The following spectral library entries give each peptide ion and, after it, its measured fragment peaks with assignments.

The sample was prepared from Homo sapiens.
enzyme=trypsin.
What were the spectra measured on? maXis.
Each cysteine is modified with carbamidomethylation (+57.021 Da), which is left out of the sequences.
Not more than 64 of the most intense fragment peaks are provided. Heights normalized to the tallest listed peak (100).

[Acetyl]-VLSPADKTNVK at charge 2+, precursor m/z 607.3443
m/z 255.171: 2 = b2
m/z 284.123: 1 = int PAD
m/z 314.212: 2 = a3
m/z 341.158: 1
m/z 343.197: 3 = y3-NH3
m/z 412.228: 1
m/z 415.234: 2
m/z 427.740: 3 = b8 2+
m/z 444.248: 4 = y4-NH3
m/z 449.245: 1
m/z 459.218: 2 = int DKTN
m/z 461.255: 2
m/z 469.629: 2
m/z 471.261: 3 = y9-H2O 2+
m/z 478.253: 2
m/z 481.044: 2
m/z 511.324: 4
m/z 513.268: 2 = int PADKT
m/z 526.482: 1
m/z 527.802: 2 = y10-H2O 2+
m/z 528.305: 3
m/z 537.823: 2
m/z 560.288: 1
m/z 566.299: 1
m/z 577.333: 4
m/z 589.364: 13 = y5
m/z 598.841: 4 = precursor-NH3 2+
m/z 609.241: 4
m/z 609.349: 2
m/z 610.281: 2
m/z 627.308: 5 = int PADKTN
m/z 629.327: 2
m/z 634.282: 2
m/z 683.398: 4
m/z 687.363: 1 = y6-NH3
m/z 704.401: 9 = y6
m/z 726.378: 8
m/z 757.397: 2
m/z 775.433: 16 = y7
m/z 787.427: 3
m/z 793.445: 1
m/z 801.195: 1
m/z 803.432: 2
m/z 825.433: 3
m/z 828.474: 2
m/z 843.470: 2
m/z 854.483: 4 = y8-H2O
m/z 872.483: 100 = y8
m/z 926.467: 1
m/z 941.498: 3 = y9-H2O
m/z 959.514: 84 = y9
m/z 962.524: 5
m/z 1027.537: 3
m/z 1039.570: 2
m/z 1041.596: 1
m/z 1054.562: 2
m/z 1068.599: 2
m/z 1070.572: 2
m/z 1072.602: 30 = y10
m/z 1084.553: 2
m/z 1085.562: 8
m/z 1171.663: 19
m/z 1197.646: 19
m/z 1213.673: 92
Assignment confidence: firm

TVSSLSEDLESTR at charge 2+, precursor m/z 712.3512
m/z 303.214: 6
m/z 316.111: 6
m/z 357.177: 12 = b4-H2O
m/z 363.201: 17 = y3
m/z 375.192: 6 = b4
m/z 424.184: 5
m/z 443.246: 6
m/z 452.251: 18
m/z 458.212: 8
m/z 460.266: 9
m/z 470.261: 14 = b5-H2O
m/z 478.169: 5
m/z 484.237: 8
m/z 492.240: 16 = y4
m/z 502.740: 6
m/z 523.774: 5
m/z 530.334: 7
m/z 537.798: 7
m/z 538.237: 5
m/z 552.580: 5
m/z 556.244: 10
m/z 560.264: 5 = y10-NH3 2+
m/z 560.835: 5
m/z 575.241: 5
m/z 587.730: 5
m/z 601.305: 5
m/z 607.791: 6
m/z 612.789: 10
m/z 622.281: 6
m/z 627.785: 8
m/z 640.294: 5
m/z 644.820: 5
m/z 665.292: 7
m/z 668.321: 19
m/z 674.063: 7
m/z 692.806: 5
m/z 696.307: 5
m/z 703.839: 7 = precursor-NH3 2+
m/z 704.322: 31
m/z 704.901: 6
m/z 715.991: 5
m/z 720.356: 12 = y6
m/z 849.403: 18 = y7
m/z 852.377: 5
m/z 857.387: 5
m/z 861.405: 12
m/z 919.464: 5
m/z 936.430: 100 = y8
m/z 968.467: 9
m/z 984.928: 6
m/z 1012.536: 5
m/z 1031.480: 6 = y9-H2O
m/z 1049.504: 6 = y9
m/z 1050.514: 15
m/z 1107.478: 7
m/z 1124.504: 6
m/z 1125.580: 11
m/z 1136.531: 11 = y10
m/z 1160.596: 5
m/z 1205.556: 5 = y11-H2O
m/z 1223.573: 81 = y11
m/z 1295.605: 14
m/z 1422.656: 76
m/z 1427.828: 27
Assignment confidence: firm

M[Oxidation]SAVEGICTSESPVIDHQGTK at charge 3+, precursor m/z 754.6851
m/z 288.102: 16 = b3-H2O
m/z 306.118: 17
m/z 397.171: 7
m/z 405.181: 9 = b4
m/z 408.179: 9
m/z 437.703: 17
m/z 442.232: 13
m/z 460.194: 23
m/z 483.212: 12
m/z 499.776: 9
m/z 505.775: 17
m/z 508.715: 20
m/z 535.231: 9
m/z 542.288: 9
m/z 578.217: 11
m/z 590.339: 14
m/z 591.243: 20 = b6
m/z 606.315: 9
m/z 620.759: 11
m/z 665.704: 12
m/z 685.326: 12 = y6
m/z 687.019: 9
m/z 699.850: 8 = y13 2+
m/z 700.856: 20
m/z 704.332: 17 = b7
m/z 715.731: 9
m/z 722.007: 10
m/z 735.321: 9
m/z 749.685: 7
m/z 751.769: 13
m/z 756.836: 17
m/z 779.858: 9 = y14 2+
m/z 791.859: 10
m/z 795.268: 10
m/z 799.420: 10
m/z 846.343: 17 = b8-H2O
m/z 852.912: 11
m/z 864.923: 8 = y16 2+
m/z 869.392: 7
m/z 876.206: 17
m/z 900.471: 15
m/z 920.941: 11 = y17-NH3 2+
m/z 922.437: 7
m/z 929.930: 52
m/z 948.399: 9
m/z 971.470: 11
m/z 994.523: 17 = y9
m/z 1005.487: 9 = y19-H2O 2+
m/z 1022.864: 12
m/z 1053.436: 11
m/z 1058.007: 11 = y20 2+
m/z 1096.980: 12
m/z 1193.574: 9 = y11-NH3
m/z 1205.529: 7
m/z 1233.517: 9
m/z 1281.608: 16
m/z 1380.693: 10 = y13-H2O
m/z 1412.634: 8
m/z 1464.664: 14
m/z 1956.942: 36 = y18
m/z 2027.979: 100 = y19
m/z 2245.015: 62
m/z 2261.037: 36
m/z 2264.033: 60
Assignment confidence: firm

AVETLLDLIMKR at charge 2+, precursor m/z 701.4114
m/z 269.169: 4
m/z 368.218: 6
m/z 382.998: 7
m/z 383.200: 13 = b4-H2O
m/z 394.207: 5
m/z 401.354: 6
m/z 402.201: 6
m/z 422.226: 4
m/z 425.245: 4
m/z 434.256: 10 = y3
m/z 439.308: 10
m/z 465.758: 5
m/z 467.228: 4
m/z 468.284: 7
m/z 473.169: 4
m/z 477.232: 7
m/z 486.299: 6
m/z 496.276: 11 = b5-H2O
m/z 501.726: 6
m/z 507.764: 16
m/z 513.306: 13
m/z 515.303: 6
m/z 539.333: 5
m/z 552.848: 10
m/z 557.294: 9
m/z 563.796: 7
m/z 569.364: 5
m/z 573.126: 4
m/z 586.342: 9
m/z 603.267: 5
m/z 607.351: 6 = y10-H2O 2+
m/z 610.792: 5
m/z 616.362: 29 = y10 2+
m/z 628.377: 5
m/z 646.410: 4
m/z 660.422: 13 = y5
m/z 662.349: 5
m/z 679.375: 7
m/z 703.417: 7
m/z 725.396: 6
m/z 732.435: 11
m/z 736.399: 5
m/z 775.457: 31 = y6
m/z 801.288: 5
m/z 855.468: 4 = b8
m/z 862.455: 16
m/z 878.426: 6
m/z 888.526: 39 = y7
m/z 957.547: 5
m/z 976.529: 6
m/z 1001.632: 24 = y8
m/z 1004.614: 5
m/z 1042.540: 5
m/z 1043.490: 5
m/z 1085.654: 5 = y9-NH3
m/z 1102.654: 47 = y9
m/z 1174.529: 9
m/z 1214.597: 27
m/z 1215.726: 8
m/z 1231.710: 22 = y10
m/z 1247.206: 8
m/z 1321.743: 12
m/z 1383.788: 23
m/z 1401.816: 100 = precursor
Assignment confidence: firm